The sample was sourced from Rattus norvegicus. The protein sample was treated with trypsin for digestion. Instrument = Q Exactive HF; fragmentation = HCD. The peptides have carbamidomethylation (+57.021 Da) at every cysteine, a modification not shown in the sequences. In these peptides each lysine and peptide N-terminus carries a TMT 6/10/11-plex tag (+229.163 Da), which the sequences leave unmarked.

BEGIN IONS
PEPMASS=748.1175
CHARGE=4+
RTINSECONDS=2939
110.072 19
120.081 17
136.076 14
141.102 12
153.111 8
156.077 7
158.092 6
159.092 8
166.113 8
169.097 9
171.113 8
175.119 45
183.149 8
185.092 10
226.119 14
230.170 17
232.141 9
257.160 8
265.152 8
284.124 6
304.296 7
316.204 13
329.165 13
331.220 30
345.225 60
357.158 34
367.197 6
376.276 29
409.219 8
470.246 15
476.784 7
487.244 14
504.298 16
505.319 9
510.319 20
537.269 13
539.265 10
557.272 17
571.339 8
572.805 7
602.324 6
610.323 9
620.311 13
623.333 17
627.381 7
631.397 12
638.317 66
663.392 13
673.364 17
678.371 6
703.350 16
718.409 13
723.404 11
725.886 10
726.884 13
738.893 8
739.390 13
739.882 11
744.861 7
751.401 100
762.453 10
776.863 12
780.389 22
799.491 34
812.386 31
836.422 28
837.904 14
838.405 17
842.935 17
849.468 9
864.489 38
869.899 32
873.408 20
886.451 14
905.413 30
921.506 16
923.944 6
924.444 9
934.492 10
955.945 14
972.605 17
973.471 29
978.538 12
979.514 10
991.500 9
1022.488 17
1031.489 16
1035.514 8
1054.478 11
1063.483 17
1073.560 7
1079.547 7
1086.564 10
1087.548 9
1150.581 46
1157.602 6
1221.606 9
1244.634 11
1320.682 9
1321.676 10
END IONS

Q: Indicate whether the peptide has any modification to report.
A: Yes, record oxidation on M13.

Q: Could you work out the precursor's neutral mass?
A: Subtract 1.00728 from the m/z and multiply the result by 4: 2988.441 Da.

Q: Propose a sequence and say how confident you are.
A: FCTLLGGTTADAM[+15.9949]CPILEFEADRR
P(correct): 99%

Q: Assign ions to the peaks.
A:
751.40  b_4
638.32  b_3
175.12  y_1
864.49  b_5
869.90  y_14 2+
812.39  y_13 2+
905.41  y_15 2+
331.22  y_2
780.39  y_13-CH4SO 2+
230.17  tag ion
838.41  y_14-CH4SO 2+ M+1
1063.48  y_19 2+
623.33  y_10 2+
120.08  immonium F
921.51  b_6
703.35  y_11 2+
1031.49  y_19-CH4SO 2+
837.90  y_14-CH4SO 2+
955.95  y_16 2+
620.31  b_3-H2O
537.27  b_2
978.54  b_7
776.86  y_12 2+
723.40  a_4
1054.48  y_19-H2O 2+
924.44  y_16-CH4SO 2+ M+1
610.32  a_3
166.11  y_2 2+
1035.51  y_8
923.94  y_16-CH4SO 2+
158.09  y_1-NH3

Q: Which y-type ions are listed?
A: y1, y2, y8, y10, y11, y12, y13, y14, y15, y16 and y19.